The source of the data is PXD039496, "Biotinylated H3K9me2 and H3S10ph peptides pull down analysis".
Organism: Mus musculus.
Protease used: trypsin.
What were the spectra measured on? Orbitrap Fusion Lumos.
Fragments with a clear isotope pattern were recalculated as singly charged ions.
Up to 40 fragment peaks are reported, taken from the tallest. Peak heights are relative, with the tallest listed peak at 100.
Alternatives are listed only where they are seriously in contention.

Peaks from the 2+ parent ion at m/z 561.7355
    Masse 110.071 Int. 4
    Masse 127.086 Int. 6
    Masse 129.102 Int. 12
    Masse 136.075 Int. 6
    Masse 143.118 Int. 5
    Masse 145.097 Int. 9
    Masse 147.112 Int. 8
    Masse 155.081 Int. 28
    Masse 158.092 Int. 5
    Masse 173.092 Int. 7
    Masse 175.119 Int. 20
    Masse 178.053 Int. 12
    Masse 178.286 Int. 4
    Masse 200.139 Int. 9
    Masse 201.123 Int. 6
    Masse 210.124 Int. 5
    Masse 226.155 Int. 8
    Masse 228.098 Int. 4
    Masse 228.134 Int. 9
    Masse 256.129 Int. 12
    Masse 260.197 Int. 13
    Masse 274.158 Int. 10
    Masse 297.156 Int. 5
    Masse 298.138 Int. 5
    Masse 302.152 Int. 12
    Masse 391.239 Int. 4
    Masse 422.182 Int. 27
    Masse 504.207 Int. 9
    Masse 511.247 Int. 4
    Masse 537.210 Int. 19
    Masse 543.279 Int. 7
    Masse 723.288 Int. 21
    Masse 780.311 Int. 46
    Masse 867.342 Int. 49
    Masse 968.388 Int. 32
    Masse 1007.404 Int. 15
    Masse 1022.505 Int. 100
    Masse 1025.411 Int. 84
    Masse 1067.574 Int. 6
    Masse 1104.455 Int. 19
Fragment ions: y1 = 175.12 | y3 = 422.18 | y4 = 537.21 | y5 = 723.29 | y6 = 780.31 | y7 = 867.34 | y8 = 968.39 | y9 = 1025.41 | b2 = 155.08 | b3 = 256.13 | y1-NH3 = 158.09 | y9-H2O = 1007.40 | y9-H2O 2+ = 504.21 | a2 = 127.09 | a3 = 228.13
Interpretation: PGTSGWDSC(+57.02)R - high
PTMs: carbamidomethylation on C9
Molecular formula: C45H67N15O17S
Theoretical neutral mass: 1121.4560 Da
Precursor error: +0.4 ppm
Bond coverage: 8 of 9
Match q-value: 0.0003
Precursor neutral mass: 1121.456 Da